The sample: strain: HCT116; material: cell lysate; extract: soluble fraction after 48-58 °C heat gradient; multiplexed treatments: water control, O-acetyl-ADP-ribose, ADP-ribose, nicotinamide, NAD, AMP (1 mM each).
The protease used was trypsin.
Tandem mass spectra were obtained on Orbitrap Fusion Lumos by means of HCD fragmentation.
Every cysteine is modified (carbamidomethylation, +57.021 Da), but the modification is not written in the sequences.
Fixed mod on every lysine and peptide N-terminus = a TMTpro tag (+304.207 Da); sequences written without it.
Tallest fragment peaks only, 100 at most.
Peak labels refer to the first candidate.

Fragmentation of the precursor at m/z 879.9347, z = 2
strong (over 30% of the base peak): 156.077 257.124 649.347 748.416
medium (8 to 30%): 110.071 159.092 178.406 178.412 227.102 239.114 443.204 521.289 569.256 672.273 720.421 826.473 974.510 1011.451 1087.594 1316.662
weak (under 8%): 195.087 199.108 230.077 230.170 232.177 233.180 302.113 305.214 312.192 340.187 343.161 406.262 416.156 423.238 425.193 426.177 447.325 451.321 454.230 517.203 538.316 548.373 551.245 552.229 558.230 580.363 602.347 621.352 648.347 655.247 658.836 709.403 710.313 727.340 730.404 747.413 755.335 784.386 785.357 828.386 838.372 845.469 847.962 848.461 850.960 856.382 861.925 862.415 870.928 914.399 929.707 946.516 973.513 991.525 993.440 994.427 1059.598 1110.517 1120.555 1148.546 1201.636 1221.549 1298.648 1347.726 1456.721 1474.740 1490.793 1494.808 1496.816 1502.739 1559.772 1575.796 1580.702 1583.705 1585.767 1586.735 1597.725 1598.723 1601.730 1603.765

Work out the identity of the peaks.
ion	m/z
y1	156.08
y2	257.12
y3	443.20
y4	558.23
y5	672.27
y6	785.36
y7	914.40
y8	1011.45
y9	1110.52
b1	406.26
b2	521.29
b3	649.35
b4	748.42
b5	845.47
b6	974.51
b7	1087.59
b8	1201.64
b9	1316.66
b10	1502.74
y2-H2O	239.11
y3-H2O	425.19
y5-NH3	655.25
y8-H2O	993.44
y8-NH3	994.43
y10-NH3	1221.55
b4-H2O	730.40
b9-H2O	1298.65
b11-H2O	1585.77
a3	621.35
a4	720.42
a6	946.52
a7	1059.60
a10	1474.74
prec-H2O 2+	870.93
internal PE-CO	199.11
internal PE	227.10
internal ND	230.08
internal DW	302.11
internal PEI	340.19
internal DQV	343.16
internal NDW	416.16
internal QVPE	454.23
internal NDWT	517.20
internal PEIND	569.26
internal PEINDW	755.34
immonium H	110.07
immonium W	159.09
tag ion	305.21

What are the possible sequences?
* TDQVPEINDWTH: very strong, 99%

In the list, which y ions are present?
y1, y2, y3, y4, y5, y6, y7, y8 and y9.